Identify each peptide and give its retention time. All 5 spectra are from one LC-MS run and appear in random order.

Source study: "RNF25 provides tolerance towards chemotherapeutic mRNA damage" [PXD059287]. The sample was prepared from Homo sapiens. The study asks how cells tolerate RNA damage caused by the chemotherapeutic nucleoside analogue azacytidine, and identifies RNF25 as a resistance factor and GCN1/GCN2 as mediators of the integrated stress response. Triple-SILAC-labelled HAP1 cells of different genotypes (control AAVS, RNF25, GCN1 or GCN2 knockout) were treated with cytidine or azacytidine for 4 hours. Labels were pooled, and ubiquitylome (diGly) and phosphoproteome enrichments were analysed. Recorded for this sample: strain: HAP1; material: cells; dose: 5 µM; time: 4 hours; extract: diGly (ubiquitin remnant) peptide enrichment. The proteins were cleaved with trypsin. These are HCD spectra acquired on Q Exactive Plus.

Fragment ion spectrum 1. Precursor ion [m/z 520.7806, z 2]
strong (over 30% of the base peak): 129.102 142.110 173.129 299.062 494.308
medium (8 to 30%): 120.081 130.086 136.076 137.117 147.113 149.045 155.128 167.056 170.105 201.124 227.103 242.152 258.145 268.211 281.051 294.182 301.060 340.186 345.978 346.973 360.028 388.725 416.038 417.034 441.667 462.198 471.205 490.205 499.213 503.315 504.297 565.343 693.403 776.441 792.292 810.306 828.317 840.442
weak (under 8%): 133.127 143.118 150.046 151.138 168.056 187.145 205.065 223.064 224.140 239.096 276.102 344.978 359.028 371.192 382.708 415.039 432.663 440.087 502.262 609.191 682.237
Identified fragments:
y1 155.128
y2 268.211
y4 494.308
y5 565.343
y7 693.403
y8 840.442
b2 201.124
y1-H2O 137.117
y8-CH4SO 776.441
a2 173.129
M(+15.99)GA internal 276.102
PEL internal 340.186
Proposed peptide: TVM(+15.99)GAAPELK(+8.01)
Posterior probability: 0.99
Alternatives: none in contention
Elution time: 29.8 minutes

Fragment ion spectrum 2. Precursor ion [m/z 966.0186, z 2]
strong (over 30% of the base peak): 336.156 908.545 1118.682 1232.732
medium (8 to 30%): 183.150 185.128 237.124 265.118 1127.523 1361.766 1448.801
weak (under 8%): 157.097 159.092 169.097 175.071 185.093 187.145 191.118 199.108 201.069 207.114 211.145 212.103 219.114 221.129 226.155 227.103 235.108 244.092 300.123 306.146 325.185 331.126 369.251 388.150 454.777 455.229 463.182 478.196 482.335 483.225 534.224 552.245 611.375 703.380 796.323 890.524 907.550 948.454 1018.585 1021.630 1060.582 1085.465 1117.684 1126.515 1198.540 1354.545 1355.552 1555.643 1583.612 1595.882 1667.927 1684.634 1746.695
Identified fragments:
y1 185.128
y3 369.251
y4 482.335
y5 611.375
y8 908.545
y8++ 454.777
y9 1021.630
y10 1118.682
y11 1232.732
y12 1361.766
y13 1448.801
y14 1595.882
b2 265.118
b3 336.156
b4 483.225
b5-H2O 552.245
b7-NH3 796.323
a2 237.124
a4 455.229
PL-CO internal 183.150
AF-CO internal 191.118
PT internal 199.108
YA-CO internal 207.114
PL internal 211.145
NP internal 212.103
AF internal 219.114
YA internal 235.108
EN internal 244.092
AFS internal 306.146
NPL internal 325.185
SEN internal 331.126
FSEN internal 478.196
Proposed peptide: TYAFSENPLPTVEIAIR(+10.01)
Posterior probability: 0.99
Alternatives: none in contention
Elution time: 75.0 minutes

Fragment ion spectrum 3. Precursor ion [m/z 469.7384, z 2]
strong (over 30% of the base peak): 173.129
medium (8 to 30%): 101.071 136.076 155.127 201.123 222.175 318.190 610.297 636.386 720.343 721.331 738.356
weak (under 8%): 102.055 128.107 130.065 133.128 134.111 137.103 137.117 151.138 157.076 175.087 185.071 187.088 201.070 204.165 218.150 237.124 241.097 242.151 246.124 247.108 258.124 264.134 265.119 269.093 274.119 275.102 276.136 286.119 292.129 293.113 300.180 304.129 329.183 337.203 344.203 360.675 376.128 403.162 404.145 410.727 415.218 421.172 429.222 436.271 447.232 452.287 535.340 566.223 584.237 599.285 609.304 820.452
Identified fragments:
y1 155.127
y2 318.190
y3 447.232
y4 610.297
y5 738.356
b2 201.123
b3 329.183
y1-H2O 137.117
y2-H2O 300.180
y3-H2O 429.222
y5-H2O 720.343
y5-NH3 721.331
y5-H2O++ 360.675
a2 173.129
LQ internal 242.151
QY-CO internal 264.134
YE-CO internal 265.119
YE-H2O internal 275.102
QY internal 292.129
YE internal 293.113
QYE-H2O internal 403.162
QYE internal 421.172
QYEY internal 584.237
immonium Q 101.071
immonium E 102.055
immonium Y 136.076
Proposed peptide: SLQYEYK(+8.01)
Posterior probability: 0.99
Alternatives: none in contention
Elution time: 30.9 minutes

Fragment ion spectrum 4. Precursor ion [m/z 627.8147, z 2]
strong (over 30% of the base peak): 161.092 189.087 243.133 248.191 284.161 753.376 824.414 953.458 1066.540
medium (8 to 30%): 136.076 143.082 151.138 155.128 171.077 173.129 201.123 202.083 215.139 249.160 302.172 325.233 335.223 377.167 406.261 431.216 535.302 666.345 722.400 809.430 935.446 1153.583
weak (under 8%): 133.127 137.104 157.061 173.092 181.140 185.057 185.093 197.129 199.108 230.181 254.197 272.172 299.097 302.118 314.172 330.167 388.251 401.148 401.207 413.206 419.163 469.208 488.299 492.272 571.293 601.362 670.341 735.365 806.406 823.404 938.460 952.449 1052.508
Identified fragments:
y1 151.138
y2 248.191
y3 335.223
y4 406.261
y5 535.302
y6 666.345
y7 753.376
y8 824.414
y9 953.458
y10 1066.540
y11 1153.583
b2 189.087
b3 302.172
b4 431.216
y1-H2O 133.127
y2-H2O 230.181
y4-H2O 388.251
y7-H2O 735.365
y8-H2O 806.406
y9-H2O 935.446
b2-H2O 171.077
b3-H2O 284.161
b4-H2O 413.206
a2 161.092
SL-CO internal 173.129
SP internal 185.093
SL internal 201.123
LE-CO internal 215.139
LE internal 243.133
LEA internal 314.172
SLE internal 330.167
SLEA internal 401.207
EASM internal 419.163
Proposed peptide: TSLEASMEASPK(+4.03)
Posterior probability: 0.99
Alternatives: none in contention
Elution time: 35.7 minutes

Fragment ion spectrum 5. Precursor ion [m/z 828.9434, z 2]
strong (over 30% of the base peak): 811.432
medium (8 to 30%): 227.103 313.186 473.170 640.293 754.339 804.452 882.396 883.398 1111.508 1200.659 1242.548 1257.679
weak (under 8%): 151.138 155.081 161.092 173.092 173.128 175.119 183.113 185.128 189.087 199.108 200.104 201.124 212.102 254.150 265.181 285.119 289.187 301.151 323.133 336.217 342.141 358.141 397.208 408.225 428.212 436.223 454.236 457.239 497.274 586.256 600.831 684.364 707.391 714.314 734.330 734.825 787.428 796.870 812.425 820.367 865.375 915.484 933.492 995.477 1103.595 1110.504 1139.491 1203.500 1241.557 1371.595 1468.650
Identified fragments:
y1 151.138
y2 265.181
y3 336.217
y7 707.391
y8 804.452
y9 933.492
y11 1103.595
y12 1200.659
y12++ 600.831
y13 1257.679
b2 201.124
b5 457.239
y8-NH3 787.428
y9-H2O 915.484
y14-H2O++ 684.364
b2-H2O 183.113
b3-H2O 254.150
a2 173.128
GPG internal 212.102
TAQ internal 301.151
PGLE internal 397.208
Proposed peptide: VTAQGPGLEPSGNIANK(+4.03)
Posterior probability: 0.99
Alternatives: none in contention
Elution time: 37.6 minutes